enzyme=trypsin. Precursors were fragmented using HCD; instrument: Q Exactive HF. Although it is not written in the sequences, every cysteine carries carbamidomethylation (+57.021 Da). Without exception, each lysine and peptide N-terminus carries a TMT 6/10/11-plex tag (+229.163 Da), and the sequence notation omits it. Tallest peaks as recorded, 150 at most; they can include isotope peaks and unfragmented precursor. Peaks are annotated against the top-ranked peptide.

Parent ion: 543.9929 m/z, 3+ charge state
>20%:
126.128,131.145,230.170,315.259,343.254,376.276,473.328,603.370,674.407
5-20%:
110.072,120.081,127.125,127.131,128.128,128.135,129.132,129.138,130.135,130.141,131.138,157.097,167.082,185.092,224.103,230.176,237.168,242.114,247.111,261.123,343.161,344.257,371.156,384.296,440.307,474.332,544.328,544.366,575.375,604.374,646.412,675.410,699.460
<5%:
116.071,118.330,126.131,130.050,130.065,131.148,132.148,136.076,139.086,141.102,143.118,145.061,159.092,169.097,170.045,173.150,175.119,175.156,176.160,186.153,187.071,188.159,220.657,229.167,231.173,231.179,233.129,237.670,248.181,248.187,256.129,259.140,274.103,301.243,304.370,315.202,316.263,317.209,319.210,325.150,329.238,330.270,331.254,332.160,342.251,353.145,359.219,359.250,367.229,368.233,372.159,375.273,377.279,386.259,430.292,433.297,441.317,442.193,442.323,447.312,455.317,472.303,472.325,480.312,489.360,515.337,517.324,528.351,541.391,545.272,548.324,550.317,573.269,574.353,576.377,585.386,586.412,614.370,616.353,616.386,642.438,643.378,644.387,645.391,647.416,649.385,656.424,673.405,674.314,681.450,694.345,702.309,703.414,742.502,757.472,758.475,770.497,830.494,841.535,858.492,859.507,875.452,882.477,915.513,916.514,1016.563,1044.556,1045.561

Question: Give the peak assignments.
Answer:
tag reporter 126.13
tag reporter 126.13
tag reporter 127.13
tag reporter 127.13
tag reporter 128.13
tag reporter 128.14
tag reporter 129.13
tag reporter 129.14
tag reporter 130.14
tag reporter 130.14
tag reporter 131.14
tag reporter 131.15
tag reporter 131.15
tag reporter isotope 132.15
Imm-Y 136.08
internal AP-CO 141.10
internal SG 145.06
internal PS-CO 157.10
internal PS-H2O 167.08
internal AP 169.10
internal PS 185.09
internal GE 187.07
internal PSG-H2O 224.10
intact tag 230.17
intact tag isotope 231.17
internal PY-CO 233.13
y2++ 237.17
y2++ isotope 237.67
internal PSG 242.11
internal APS 256.13
internal PY 261.12
internal SGE 274.10
a1 315.26
a1 isotope 316.26
internal PYA 332.16
b1 343.25
b1 isotope 344.26
y1-NH3 359.25
internal PSGE 371.16
internal PSGE isotope 372.16
y1 376.28
y1 isotope 377.28
b2 440.31
y2-H2O 455.32
y2 473.33
y2 isotope 474.33
internal PYAPSG 573.27
a3 575.38
a3 isotope 576.38
y3 586.41
b3 603.37
b3 isotope 604.37
a4 646.41
a4 isotope 647.42
b4 674.41
b4 isotope 675.41
a6 830.49
b6 858.49
y6 859.51
b7 915.51
b7 isotope 916.51
a8 1016.56
b8 1044.56
b8 isotope 1045.56

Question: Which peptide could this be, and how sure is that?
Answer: IPYAPSGEIPK
Conf.: 0.99

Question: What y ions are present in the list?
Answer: y1, y2, y3 and y6.